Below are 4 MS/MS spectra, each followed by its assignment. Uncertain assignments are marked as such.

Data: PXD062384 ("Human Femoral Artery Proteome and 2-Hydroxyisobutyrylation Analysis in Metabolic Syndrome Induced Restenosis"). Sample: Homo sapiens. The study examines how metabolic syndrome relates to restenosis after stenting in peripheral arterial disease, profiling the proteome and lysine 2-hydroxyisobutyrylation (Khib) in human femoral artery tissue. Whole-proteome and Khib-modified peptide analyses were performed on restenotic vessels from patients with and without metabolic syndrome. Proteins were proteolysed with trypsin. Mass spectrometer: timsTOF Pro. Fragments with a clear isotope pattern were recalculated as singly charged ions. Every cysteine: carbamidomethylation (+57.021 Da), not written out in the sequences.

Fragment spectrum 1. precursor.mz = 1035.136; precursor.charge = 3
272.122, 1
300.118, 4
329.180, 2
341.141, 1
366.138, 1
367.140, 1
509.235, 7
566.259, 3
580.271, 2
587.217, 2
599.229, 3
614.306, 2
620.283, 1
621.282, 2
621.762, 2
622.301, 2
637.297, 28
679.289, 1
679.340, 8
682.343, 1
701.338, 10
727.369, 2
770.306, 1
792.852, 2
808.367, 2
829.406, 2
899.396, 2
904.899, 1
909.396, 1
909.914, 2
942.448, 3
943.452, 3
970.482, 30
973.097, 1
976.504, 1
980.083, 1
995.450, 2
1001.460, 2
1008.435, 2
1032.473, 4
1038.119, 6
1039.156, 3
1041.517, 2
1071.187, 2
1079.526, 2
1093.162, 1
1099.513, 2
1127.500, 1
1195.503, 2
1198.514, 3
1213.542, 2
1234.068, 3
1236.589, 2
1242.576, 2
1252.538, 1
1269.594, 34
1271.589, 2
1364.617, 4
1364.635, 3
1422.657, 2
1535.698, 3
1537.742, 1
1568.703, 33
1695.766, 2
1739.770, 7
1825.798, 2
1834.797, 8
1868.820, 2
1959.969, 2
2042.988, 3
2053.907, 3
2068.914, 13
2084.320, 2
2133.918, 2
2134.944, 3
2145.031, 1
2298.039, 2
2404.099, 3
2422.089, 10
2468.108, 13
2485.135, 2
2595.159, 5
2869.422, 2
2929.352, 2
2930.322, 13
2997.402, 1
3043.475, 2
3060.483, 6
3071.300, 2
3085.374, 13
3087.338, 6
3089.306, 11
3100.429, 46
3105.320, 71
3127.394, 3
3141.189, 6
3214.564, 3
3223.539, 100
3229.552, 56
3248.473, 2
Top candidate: GP(ox)P(ox)GPAGAP(ox)GPQGFQGNP(ox)GEP(ox)GEP(ox)GVSGPMGPR
ID confidence: very weak, 30%
Not ruled out: none of these, moderate, 70%
Observed mass: 3102.386 Da
Peak labels:
300.118 → internal P(ox)GE
341.141 → b4
509.235 → b6
566.259 → b7
599.229 → internal P(ox)GEP(ox)GE
614.306 → y6
637.297 → b8
701.338 → y7
970.482 → y10
1032.473 → b12
1099.513 → y11
1234.068 → y25(2+)
1269.594 → y13
1364.617 → b15
1535.698 → b17
1568.703 → y16
1739.770 → y18
1834.797 → b20
2053.907 → y21-H2O
2133.918 → b23
2595.159 → y27

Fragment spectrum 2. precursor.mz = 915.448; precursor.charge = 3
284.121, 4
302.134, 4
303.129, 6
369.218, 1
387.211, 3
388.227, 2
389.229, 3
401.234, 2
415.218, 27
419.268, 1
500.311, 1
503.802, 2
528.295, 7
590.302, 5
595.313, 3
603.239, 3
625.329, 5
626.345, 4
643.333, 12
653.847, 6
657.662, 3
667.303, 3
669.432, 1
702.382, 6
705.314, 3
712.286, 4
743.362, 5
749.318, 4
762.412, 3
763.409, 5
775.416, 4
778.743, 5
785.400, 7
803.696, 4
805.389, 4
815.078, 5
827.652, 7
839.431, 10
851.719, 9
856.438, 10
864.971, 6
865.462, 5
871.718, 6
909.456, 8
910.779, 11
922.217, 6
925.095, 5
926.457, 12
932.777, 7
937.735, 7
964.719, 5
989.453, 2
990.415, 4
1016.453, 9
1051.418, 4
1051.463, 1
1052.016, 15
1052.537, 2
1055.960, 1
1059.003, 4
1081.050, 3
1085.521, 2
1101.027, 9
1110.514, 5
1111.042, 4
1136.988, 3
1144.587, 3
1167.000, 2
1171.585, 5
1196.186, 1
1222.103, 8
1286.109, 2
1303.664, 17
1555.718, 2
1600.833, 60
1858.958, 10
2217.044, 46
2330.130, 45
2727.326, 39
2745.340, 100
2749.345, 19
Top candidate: ETAILDDEEQPTVGGGPHLGVYPGHR
ID confidence: strong, 90%
Monoisotopic mass: 2743.3202 Da | Protein's organism: Homo sapiens | Observed mass: 2743.322 Da | Residues the ladder does not order: E1-A3, D7-E9, P11-V13, G16-L19, G20-R26
Peak labels:
284.121 → b3-H2O
302.134 → b3
415.218 → b4
500.311 → a5
528.295 → b5
595.313 → y11(2+)
625.329 → b6-H2O
643.333 → b6
785.400 → y7
856.438 → y17-NH3(2+)
909.456 → p-H2O(3+)
1016.453 → b9
1222.103 → y23(2+)
1303.664 → y13
1555.718 → b15
1600.833 → y16
2217.044 → y21
2330.130 → y22

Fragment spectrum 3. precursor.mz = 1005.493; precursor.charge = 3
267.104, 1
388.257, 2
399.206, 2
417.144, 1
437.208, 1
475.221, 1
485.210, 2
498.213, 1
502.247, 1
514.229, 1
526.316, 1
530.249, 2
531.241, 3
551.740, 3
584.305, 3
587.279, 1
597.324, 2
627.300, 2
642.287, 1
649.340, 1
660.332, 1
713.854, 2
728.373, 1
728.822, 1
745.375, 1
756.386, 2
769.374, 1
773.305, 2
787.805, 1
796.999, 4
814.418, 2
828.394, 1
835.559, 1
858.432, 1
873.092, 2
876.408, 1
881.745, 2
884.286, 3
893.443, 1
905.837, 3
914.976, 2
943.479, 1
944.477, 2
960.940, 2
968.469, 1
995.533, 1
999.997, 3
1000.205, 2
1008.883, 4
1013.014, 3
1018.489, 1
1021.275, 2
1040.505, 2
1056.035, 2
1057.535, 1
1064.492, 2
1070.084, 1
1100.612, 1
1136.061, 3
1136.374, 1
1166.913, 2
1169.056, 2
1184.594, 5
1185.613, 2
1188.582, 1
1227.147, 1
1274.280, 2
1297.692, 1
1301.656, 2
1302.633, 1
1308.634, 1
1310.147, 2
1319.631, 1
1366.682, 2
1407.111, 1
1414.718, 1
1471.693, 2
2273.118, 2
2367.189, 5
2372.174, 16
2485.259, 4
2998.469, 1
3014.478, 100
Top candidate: IGNNMITCINGIWTELPMCVATHQLK
ID confidence: strong, 90%
Monoisotopic mass: 3013.4646 Da | Protein's organism: Homo sapiens | Observed mass: 3013.457 Da | Residues the ladder does not order: I1-N4, I9-I12, W13-T14, P17-H23, Q24-K26
Peak labels:
388.257 → y3
399.206 → b4
502.247 → a5
530.249 → b5
649.340 → y11(2+)
713.854 → y12(2+)
1056.035 → y18(2+)
1136.061 → y19(2+)
1184.594 → y10
1297.692 → y11
1301.656 → b12
1308.634 → y22(2+)
2372.174 → y20
2485.259 → y21
3014.478 → p

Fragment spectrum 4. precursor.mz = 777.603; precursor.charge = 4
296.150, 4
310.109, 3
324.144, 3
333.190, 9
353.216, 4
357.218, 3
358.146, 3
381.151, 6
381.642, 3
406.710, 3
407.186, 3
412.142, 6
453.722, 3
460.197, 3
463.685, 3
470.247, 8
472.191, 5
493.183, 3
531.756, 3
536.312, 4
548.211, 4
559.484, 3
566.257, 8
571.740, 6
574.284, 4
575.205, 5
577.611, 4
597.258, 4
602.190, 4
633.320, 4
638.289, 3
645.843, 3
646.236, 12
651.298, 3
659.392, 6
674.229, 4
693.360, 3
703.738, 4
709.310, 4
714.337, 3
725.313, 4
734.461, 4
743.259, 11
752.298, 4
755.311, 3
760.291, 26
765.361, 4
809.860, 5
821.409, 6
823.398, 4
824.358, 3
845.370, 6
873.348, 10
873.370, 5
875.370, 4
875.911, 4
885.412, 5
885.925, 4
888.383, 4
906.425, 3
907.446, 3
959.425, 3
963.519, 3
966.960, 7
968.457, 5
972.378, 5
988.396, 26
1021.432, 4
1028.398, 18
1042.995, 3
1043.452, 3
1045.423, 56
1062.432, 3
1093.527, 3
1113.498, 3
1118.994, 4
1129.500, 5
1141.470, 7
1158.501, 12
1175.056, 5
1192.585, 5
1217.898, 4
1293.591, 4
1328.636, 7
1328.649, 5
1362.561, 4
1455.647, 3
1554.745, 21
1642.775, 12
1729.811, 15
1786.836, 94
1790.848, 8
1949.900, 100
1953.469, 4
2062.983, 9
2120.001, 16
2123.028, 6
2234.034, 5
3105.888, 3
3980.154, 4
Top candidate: NCHYANLN(deam)GLYGSTVDHQGVSWYHWK
ID confidence: very strong, 99%
Monoisotopic mass: 3106.3780 Da | Protein's organism: Homo sapiens | Observed mass: 3106.383 Da | Residues the ladder does not order: N1-H3, T14-H17, G19-V20, S21-W22, W25-K26
Peak labels:
296.150 → internal HW-CO
324.144 → internal HW
333.190 → y2
381.151 → internal DHQ
412.142 → b3
453.722 → y6(2+)
470.247 → y3
531.756 → y8(2+)
575.205 → b4
633.320 → y4
646.236 → b5
743.259 → b6-NH3
760.291 → b6
824.358 → b15-H2O(2+)
845.370 → a7
873.370 → b7
885.412 → y15-NH3(2+)
906.425 → y6
959.425 → b17(2+)
988.396 → b8
1028.398 → b9-NH3
1043.452 → b19-NH3(2+)
1045.423 → b9
1141.470 → b10-NH3
1158.501 → b10
1642.775 → y13
1729.811 → y14
1786.836 → y15
1949.900 → y16
2062.983 → y17
2120.001 → y18